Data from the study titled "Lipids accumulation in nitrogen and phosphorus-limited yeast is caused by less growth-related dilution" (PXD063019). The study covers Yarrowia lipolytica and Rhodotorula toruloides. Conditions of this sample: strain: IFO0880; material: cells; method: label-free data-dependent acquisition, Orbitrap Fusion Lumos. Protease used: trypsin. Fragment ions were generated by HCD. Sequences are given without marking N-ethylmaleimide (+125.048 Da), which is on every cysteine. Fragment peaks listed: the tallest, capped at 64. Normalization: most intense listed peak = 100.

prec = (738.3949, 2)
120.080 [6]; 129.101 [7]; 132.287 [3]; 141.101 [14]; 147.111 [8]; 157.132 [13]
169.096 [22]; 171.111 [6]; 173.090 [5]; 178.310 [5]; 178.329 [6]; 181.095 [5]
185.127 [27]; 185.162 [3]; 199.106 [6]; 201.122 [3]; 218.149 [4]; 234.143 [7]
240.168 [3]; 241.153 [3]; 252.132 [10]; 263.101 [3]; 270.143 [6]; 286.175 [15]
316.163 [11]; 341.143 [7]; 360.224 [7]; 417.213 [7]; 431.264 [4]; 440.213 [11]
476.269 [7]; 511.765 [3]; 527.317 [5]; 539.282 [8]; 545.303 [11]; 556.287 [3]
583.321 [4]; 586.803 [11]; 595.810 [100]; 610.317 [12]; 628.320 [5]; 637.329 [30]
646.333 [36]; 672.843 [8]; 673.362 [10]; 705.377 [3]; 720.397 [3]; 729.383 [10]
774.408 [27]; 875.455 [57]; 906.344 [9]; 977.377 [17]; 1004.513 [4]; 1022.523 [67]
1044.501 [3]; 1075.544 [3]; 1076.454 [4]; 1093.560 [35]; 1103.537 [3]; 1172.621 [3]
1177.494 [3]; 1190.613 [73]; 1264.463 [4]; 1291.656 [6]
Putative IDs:
1) LATPAFTTQNAGGVK	secure
PTMs: none; Molecular formula: C65H106N18O21; Matched intensity: 82%; Precursor neutral mass: 1474.775 Da; Peptide ends: one end was not made by the enzyme; Order taken from the database: L1-A2, G12-V14
Assignments: {"120.080": "immonium F", "129.101": "y1-H2O", "141.101": "int PA-CO", "147.111": "y1", "157.132": "a2", "169.096": "int PA", "171.111": "int TP-CO", "173.090": "int AT", "181.095": "int TP-H2O", "185.127": "b2", "199.106": "int TP", "252.132": "int ATP-H2O", "270.143": "int ATP", "286.175": "b3", "316.163": "int PAF", "360.224": "y4", "417.213": "int TPAF", "431.264": "y5", "511.765": "y10^2", "545.303": "y6", "583.321": "b6-H2O", "586.803": "y12-H2O^2", "595.810": "y12^2", "637.329": "y13-H2O^2", "646.333": "y13^2", "672.843": "y14-H2O^2", "673.362": "y7", "729.383": "p-H2O^2", "774.408": "y8", "875.455": "y9", "1004.513": "y10-H2O", "1022.523": "y10", "1075.544": "y11-H2O", "1093.560": "y11", "1190.613": "y12", "1291.656": "y13"}